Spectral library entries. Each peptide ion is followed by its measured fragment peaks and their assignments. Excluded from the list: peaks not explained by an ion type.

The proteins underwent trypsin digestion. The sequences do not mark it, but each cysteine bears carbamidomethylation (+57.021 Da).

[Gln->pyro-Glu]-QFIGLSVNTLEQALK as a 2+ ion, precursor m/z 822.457
| 120.080 | 58 | immonium F
| 129.102 | 121 | y1-H2O
| 143.118 | 83 | IG-CO internal
| 147.112 | 122 | y1
| 171.113 | 59 | IG internal
| 187.144 | 212 | TL-CO internal
| 215.138 | 205 | TL internal
| 240.134 | 55 | GLS-H2O internal
| 258.145 | 81 | GLS internal
| 331.235 | 75 | y3
| 344.196 | 63 | a3
| 372.191 | 769 | b3
| 429.213 | 1000 | b4
| 459.292 | 122 | y4
| 542.294 | 77 | b5
| 588.334 | 200 | y5
| 611.321 | 115 | b6-H2O
| 802.468 | 119 | y7
| 898.498 | 68 | y8-H2O
| 899.496 | 72 | y8-H2O M+1
| 916.504 | 375 | y8
| 1015.573 | 279 | y9
| 1102.601 | 837 | y10
| 1272.699 | 86 | y12
P(correct): 99%